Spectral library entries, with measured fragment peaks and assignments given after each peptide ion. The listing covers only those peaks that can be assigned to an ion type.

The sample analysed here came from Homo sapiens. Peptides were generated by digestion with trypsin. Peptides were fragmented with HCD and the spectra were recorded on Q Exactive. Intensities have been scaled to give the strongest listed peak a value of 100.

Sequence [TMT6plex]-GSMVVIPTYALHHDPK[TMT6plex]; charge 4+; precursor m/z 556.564
mz[136.076] = 7 = immonium Y
mz[171.113] = 5 = internal PT-CO
mz[181.097] = 4 = internal PT-H2O
mz[199.108] = 5 = internal PT
mz[230.170] = 15 = whole tag
mz[253.093] = 5 = internal HD
mz[275.125] = 4 = internal HH
mz[322.187] = 4 = internal ALH
mz[344.161] = 5 = internal PTY-H2O
mz[362.171] = 5 = internal PTY
mz[363.210] = 8 = y4(2+)
mz[374.223] = 8 = b2
mz[376.276] = 16 = y1
mz[390.151] = 3 = internal HHD
mz[431.740] = 11 = y5(2+)
mz[433.208] = 10 = internal PTYA
mz[473.328] = 100 = y2
mz[477.269] = 7 = a3
mz[488.282] = 3 = y6(2+)
mz[505.264] = 40 = b3
mz[546.291] = 4 = internal PTYAL
mz[576.338] = 16 = a4
mz[588.356] = 12 = y3
mz[604.333] = 73 = b4
mz[675.406] = 8 = a5
mz[683.346] = 4 = internal PTYALH
mz[695.875] = 13 = y10-NH3(2+)
mz[696.376] = 13 = y10-NH3(2+) 13C
mz[703.401] = 55 = b5
mz[704.389] = 18 = y10(2+)
mz[725.414] = 15 = y4
mz[816.484] = 3 = b6
mz[862.475] = 6 = y5
Match confidence: 0.99

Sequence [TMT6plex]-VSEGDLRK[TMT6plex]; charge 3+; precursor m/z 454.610
mz[230.170] = 82 = whole tag
mz[258.178] = 3 = y2-NH3(2+)
mz[266.692] = 2 = y2(2+)
mz[270.192] = 5 = internal LR
mz[301.243] = 9 = a1
mz[314.720] = 2 = y3-NH3(2+)
mz[323.234] = 100 = y3(2+)
mz[329.238] = 15 = b1
mz[376.276] = 51 = y1
mz[409.258] = 2 = y5(2+)
mz[416.272] = 11 = b2
mz[515.349] = 11 = y2-NH3
mz[517.292] = 2 = y7(2+)
mz[545.314] = 9 = b3
mz[602.338] = 11 = b4
mz[628.435] = 2 = y3-NH3
mz[717.362] = 54 = b5
Match confidence: 0.99

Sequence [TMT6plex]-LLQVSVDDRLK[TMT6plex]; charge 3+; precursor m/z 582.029
mz[230.170] = 91 = whole tag
mz[242.150] = 7 = internal LQ
mz[315.259] = 15 = a1
mz[323.234] = 48 = y3(2+)
mz[343.254] = 29 = b1
mz[376.275] = 79 = y1
mz[380.747] = 100 = y4(2+)
mz[456.338] = 24 = b2
mz[489.362] = 23 = y2
mz[576.025] = 6 = p-H2O(3+)
mz[584.397] = 36 = b3
mz[628.364] = 6 = b9(2+)
mz[655.471] = 3 = a4
mz[683.465] = 19 = b4
mz[701.416] = 25 = y10(2+)
mz[752.486] = 5 = b5-H2O
mz[770.498] = 12 = b5
mz[984.592] = 24 = b7
mz[1044.588] = 5 = y7-NH3
mz[1061.618] = 7 = y7
mz[1099.618] = 7 = b8
mz[1160.685] = 6 = y8
Match confidence: 0.99

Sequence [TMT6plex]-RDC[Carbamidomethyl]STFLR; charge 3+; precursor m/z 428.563
mz[120.081] = 50 = immonium F
mz[158.092] = 15 = y1-NH3
mz[175.119] = 93 = y1
mz[193.639] = 8 = b1(2+)
mz[230.170] = 100 = whole tag
mz[251.153] = 17 = b2(2+)
mz[271.177] = 10 = y2-NH3
mz[288.203] = 37 = y2
mz[416.203] = 10 = b5-H2O(2+)
mz[425.209] = 17 = b5(2+)
mz[435.272] = 48 = y3
mz[484.272] = 40 = b2-NH3
mz[498.741] = 15 = b6(2+)
mz[501.298] = 15 = b2
mz[536.319] = 36 = y4
mz[623.350] = 21 = y5
mz[783.380] = 12 = y6
Match confidence: 0.99